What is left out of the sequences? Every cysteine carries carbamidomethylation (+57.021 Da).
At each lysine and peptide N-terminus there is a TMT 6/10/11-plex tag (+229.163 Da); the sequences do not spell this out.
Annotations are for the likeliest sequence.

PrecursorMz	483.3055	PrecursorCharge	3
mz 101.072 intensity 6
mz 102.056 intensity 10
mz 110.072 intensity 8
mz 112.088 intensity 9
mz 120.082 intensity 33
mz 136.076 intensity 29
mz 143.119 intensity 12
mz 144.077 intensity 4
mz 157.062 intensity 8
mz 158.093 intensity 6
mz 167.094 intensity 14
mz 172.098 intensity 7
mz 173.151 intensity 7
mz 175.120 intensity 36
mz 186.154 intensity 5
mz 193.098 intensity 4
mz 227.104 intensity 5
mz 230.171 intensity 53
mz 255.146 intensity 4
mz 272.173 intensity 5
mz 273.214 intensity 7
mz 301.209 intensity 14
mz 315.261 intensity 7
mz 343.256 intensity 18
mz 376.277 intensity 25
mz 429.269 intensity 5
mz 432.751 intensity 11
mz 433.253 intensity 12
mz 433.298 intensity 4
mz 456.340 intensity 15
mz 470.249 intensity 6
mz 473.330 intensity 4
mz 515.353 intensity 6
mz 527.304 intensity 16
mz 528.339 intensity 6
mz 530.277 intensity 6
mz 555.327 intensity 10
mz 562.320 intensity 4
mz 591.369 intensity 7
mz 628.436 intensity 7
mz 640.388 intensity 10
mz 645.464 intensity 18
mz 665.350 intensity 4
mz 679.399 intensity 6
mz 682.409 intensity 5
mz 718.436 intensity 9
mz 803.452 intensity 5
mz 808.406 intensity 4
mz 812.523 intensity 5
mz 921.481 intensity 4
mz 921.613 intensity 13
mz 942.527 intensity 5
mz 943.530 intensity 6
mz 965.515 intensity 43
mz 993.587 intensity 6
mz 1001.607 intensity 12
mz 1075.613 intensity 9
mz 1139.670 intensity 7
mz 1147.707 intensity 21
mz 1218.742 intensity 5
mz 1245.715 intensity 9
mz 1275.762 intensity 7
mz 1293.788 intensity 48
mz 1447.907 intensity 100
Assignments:
- 175.120: y1
- 645.464: y3
- 921.613: y5
- 1147.707: y7
- 301.209: b1
- 527.304: b3
- 640.388: b4
- 803.452: b5
- 158.093: y1-NH3
- 515.353: y2-NH3
- 628.436: y3-NH3
- 273.214: a1
- 1447.907: p
- 102.056: imm E
- 112.088: imm R-NH3
- 136.076: imm Y
- 230.171: cleaved tag
Rank 1: APELYLKR [almost certain, 98%]
Modifications: only the fixed ones; Elemental formula: C62[13C]8H116N14[15N]2O16; Monoisotopic mass: 1446.8964 Da; Share of listed intensity explained: 44%; Backbone bonds with an ion: 5 of 7; Precursor neutral mass: 1446.895 Da; Stretches of unproven order: P2-E3, L6-K7

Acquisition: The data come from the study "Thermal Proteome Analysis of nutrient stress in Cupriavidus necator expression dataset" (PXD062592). Taxonomy: Cupriavidus necator H16. Conditions of this sample: strain: H16; material: cells. Peptides were generated by digestion with trypsin. Data were collected on Q Exactive. Fragment peaks have been charge-reduced to 1+ wherever their charge could be determined.